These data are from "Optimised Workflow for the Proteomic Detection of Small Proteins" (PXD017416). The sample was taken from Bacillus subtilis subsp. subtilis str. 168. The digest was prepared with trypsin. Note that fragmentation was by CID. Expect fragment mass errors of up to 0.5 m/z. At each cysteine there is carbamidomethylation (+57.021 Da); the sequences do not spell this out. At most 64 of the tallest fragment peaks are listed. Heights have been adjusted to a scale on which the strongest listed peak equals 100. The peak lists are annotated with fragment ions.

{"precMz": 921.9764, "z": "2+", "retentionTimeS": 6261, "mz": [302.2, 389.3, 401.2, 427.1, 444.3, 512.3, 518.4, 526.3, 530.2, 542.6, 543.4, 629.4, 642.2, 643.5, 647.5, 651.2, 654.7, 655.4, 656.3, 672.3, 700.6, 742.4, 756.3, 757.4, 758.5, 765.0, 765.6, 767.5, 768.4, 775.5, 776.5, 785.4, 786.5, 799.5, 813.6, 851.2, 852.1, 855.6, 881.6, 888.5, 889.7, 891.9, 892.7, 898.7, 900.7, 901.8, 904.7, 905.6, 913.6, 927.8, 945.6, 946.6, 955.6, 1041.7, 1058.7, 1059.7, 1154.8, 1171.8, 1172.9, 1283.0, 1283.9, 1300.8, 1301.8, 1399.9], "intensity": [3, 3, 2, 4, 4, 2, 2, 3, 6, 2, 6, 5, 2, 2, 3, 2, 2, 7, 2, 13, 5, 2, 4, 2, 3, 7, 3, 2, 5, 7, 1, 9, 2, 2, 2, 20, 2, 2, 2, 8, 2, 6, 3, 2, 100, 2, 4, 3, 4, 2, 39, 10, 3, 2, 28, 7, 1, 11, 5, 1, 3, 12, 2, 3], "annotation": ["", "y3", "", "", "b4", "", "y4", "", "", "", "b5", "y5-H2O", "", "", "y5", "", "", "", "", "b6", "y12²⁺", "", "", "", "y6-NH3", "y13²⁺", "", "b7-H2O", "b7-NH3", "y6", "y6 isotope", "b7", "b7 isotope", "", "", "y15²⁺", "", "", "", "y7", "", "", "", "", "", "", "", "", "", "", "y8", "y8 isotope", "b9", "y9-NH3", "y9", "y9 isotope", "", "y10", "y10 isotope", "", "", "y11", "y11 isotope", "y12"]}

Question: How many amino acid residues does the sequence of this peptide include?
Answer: Length: 16 residues.

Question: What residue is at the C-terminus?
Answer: It is lysine (K).

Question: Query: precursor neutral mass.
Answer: 1841.938 Da = 2 × (m/z − 1.00728).

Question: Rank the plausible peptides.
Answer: [Carbamyl]-VGDEVEIIGLQEENKK (85%)

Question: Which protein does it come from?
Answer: Elongation factor Tu (tuf, P33166), residues 240 to 255.